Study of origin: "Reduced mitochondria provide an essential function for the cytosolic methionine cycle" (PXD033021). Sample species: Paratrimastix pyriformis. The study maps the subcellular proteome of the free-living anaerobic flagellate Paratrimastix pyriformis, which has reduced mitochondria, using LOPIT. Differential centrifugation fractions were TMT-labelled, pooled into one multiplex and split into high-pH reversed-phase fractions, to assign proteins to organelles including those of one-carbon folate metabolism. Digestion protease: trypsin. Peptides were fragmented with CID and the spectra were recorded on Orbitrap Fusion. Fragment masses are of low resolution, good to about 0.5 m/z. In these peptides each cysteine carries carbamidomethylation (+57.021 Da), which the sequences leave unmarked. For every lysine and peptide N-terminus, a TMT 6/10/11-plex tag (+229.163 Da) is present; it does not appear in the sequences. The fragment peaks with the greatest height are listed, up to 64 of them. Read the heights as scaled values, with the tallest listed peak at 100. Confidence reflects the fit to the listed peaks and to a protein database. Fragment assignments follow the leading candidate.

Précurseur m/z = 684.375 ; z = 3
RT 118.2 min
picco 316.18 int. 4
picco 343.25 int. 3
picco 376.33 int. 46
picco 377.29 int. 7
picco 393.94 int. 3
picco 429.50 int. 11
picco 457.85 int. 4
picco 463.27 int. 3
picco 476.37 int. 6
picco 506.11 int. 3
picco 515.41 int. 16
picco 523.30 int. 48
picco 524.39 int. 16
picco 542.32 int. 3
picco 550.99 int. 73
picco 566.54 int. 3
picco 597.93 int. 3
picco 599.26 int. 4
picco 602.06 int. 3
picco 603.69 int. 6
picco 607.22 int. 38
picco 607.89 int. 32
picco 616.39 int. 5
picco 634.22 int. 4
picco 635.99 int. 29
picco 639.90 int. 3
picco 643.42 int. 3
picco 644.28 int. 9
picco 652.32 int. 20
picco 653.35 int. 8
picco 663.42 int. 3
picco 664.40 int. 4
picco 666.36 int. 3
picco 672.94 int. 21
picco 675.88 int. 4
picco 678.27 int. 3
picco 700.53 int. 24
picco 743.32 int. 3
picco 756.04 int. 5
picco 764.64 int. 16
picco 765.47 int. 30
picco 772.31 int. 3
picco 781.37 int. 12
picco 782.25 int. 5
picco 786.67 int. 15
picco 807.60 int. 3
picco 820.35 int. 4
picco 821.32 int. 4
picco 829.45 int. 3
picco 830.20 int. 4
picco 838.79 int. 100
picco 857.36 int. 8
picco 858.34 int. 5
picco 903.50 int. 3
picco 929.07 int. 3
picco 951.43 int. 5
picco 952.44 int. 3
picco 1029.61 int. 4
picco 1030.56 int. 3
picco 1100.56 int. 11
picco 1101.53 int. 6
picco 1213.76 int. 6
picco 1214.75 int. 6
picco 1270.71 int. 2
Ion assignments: b(1) = 343.25, y(1) = 376.33, y(1) isotope = 377.29, b(6)++ = 429.50, b(7)++ = 457.85, b(8)++ = 515.41, y(2) = 523.30, y(2) isotope = 524.39, b(9)++ = 550.99, y(9)++ = 597.93, b(10)++ = 607.22, b(11)++ = 635.99, y(3) = 652.32, y(3) isotope = 653.35, b(12)++ = 700.53, y(4) = 781.37, y(4) isotope = 782.25, b(5) = 786.67, y(5)-H2O = 820.35, b(14)++ = 838.79, b(6) = 857.36, b(6) isotope = 858.34, y(6) = 951.43, y(6) isotope = 952.44, b(8) = 1029.61, b(8) isotope = 1030.56, b(9) = 1100.56, b(9) isotope = 1101.53, b(10) = 1213.76, b(11) = 1270.71
Suggested sequence: ISNEIAGDALGEEFK - 99%
PTMs: only the fixed ones; Chemical formula: C85[13C]8H149N19[15N]2O30; Monoisotopic mass: 2050.0988 Da; Source protein: 40S ribosomal protein S6 (PAPYR_10162, A0ABQ8UC79); Precursor neutral mass: 2050.103 Da